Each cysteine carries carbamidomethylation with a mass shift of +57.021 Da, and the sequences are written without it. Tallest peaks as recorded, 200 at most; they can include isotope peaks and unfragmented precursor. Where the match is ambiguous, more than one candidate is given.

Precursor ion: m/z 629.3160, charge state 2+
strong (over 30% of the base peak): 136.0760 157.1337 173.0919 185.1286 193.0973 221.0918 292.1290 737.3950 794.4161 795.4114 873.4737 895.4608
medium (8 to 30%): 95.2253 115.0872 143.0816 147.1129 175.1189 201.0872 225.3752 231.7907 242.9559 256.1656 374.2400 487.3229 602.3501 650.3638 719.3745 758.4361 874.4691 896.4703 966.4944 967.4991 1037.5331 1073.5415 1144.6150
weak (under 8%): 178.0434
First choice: GYAATGSGSIFAR [99%]
Modifications: none; Error: +2.0 ppm; Backbone bonds with an ion: 7 of 12; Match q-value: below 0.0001; Measured neutral mass: 1256.617 Da
Peak labels:
m/z 115.0872: internal AA-CO
m/z 136.0760: Imm-Y
m/z 143.0816: internal AA
m/z 173.0919: internal AT
m/z 175.1189: y1
m/z 193.0973: a2
m/z 221.0918: b2
m/z 292.1290: b3
m/z 650.3638: y6
m/z 719.3745: y7-H2O
m/z 737.3950: y7
m/z 794.4161: y8
m/z 895.4608: y9
m/z 896.4703: y9 isotope
m/z 966.4944: y10
m/z 967.4991: y10 isotope
m/z 1037.5331: y11

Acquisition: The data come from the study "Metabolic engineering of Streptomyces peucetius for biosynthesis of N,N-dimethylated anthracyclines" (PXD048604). Taxonomy: Streptomyces peucetius subsp. caesius. The protease here was trypsin. Fragmentation by HCD; spectra measured on Q Exactive HF.